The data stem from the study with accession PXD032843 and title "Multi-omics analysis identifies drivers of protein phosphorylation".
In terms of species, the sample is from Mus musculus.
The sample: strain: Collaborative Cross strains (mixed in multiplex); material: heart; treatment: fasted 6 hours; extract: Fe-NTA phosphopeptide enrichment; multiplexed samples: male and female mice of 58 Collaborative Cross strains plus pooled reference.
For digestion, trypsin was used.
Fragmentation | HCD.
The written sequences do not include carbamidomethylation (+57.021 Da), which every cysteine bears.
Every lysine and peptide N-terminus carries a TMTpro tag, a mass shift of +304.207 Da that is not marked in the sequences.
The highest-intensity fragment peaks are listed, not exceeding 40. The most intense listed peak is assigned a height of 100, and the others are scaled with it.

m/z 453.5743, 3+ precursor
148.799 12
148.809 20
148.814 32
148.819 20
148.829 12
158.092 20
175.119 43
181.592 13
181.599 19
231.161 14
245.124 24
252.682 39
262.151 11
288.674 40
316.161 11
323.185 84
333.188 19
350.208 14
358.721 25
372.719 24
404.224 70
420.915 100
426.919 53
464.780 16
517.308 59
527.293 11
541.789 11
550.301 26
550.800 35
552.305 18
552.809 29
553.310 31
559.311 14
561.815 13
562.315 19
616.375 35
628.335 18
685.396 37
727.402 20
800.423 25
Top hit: RDS[+79.9663]VLAASR 99%
Calculated mass: 1357.7040 Da; Cleavages seen: 8 of 8
Interpreted peaks: 420.915 (p-H3PO4(3+)) | 323.185 (b3-H3PO4(2+)) | 404.224 (y4) | 517.308 (y5) | 175.119 (y1) | 288.674 (b2(2+)) | 685.396 (y7-H3PO4) | 616.375 (y6) | 800.423 (y8-H3PO4) | 372.719 (b4-H3PO4(2+)) | 245.124 (y2-NH3) | 158.092 (y1-NH3) | 333.188 (y3) | 464.780 (b6-H3PO4(2+)) | 559.311 (b2-NH3) | 231.161 (b1(2+)) | 316.161 (y3-NH3) | 262.151 (y2)